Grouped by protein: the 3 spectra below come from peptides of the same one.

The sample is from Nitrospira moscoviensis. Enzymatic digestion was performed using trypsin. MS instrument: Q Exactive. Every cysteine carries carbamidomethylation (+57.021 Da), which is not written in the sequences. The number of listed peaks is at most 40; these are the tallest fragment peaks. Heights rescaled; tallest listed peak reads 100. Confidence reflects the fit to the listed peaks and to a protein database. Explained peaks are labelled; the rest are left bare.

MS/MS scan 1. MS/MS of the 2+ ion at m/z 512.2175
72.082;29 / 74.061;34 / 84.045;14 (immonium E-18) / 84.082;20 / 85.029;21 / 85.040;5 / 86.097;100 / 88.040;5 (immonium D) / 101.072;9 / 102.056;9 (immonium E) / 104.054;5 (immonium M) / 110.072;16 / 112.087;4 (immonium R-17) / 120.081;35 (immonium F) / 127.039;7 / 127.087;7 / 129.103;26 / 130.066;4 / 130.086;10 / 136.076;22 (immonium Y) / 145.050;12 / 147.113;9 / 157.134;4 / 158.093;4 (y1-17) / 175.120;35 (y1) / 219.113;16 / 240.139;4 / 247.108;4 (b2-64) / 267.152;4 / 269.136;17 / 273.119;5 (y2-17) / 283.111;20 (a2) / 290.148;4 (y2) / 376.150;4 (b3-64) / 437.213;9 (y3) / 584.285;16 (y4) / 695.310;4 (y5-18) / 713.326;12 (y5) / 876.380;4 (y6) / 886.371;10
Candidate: M[+15.9949]YEFFDR [99%]

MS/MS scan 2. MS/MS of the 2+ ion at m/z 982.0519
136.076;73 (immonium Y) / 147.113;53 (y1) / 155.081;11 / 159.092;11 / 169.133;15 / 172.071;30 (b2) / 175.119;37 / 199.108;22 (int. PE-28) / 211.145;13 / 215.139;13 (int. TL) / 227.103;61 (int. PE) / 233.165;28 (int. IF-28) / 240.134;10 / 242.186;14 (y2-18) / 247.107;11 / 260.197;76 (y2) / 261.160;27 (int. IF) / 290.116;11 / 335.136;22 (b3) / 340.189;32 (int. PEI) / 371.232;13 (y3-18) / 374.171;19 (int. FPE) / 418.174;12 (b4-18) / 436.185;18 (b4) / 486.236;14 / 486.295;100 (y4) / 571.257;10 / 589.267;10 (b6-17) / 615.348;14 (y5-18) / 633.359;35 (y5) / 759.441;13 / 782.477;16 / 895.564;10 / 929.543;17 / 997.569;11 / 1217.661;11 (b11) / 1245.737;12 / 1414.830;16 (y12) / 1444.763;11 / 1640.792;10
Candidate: GNYTLGLKEQLIFPEIK [99%]

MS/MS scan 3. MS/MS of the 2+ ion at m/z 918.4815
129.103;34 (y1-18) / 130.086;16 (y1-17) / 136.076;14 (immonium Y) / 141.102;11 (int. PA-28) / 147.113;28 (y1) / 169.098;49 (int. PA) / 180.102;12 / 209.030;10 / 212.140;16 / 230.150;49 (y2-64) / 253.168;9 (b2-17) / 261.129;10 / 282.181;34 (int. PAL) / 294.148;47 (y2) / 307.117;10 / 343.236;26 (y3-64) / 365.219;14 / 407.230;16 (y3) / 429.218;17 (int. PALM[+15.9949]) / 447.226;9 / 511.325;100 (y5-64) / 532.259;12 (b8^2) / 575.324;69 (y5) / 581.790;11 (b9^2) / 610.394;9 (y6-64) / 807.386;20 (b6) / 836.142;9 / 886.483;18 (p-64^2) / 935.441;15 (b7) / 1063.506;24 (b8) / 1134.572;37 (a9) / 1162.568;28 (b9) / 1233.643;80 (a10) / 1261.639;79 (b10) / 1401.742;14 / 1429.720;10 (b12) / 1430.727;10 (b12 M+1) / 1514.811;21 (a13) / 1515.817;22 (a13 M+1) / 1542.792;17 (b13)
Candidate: LRDMYQQQVVPALM[+15.9949]K [99%]

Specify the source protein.
Large ribosomal subunit protein uL5 (rplE, A0A0K2G9J7).

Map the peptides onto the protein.
LRDMYQQQVVPALMK (40-54), MYEFFDR (132-138), GNYTLGLKEQLIFPEIK (162-178).

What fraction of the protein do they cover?
They account for 39 of the protein's 215 residues (18%).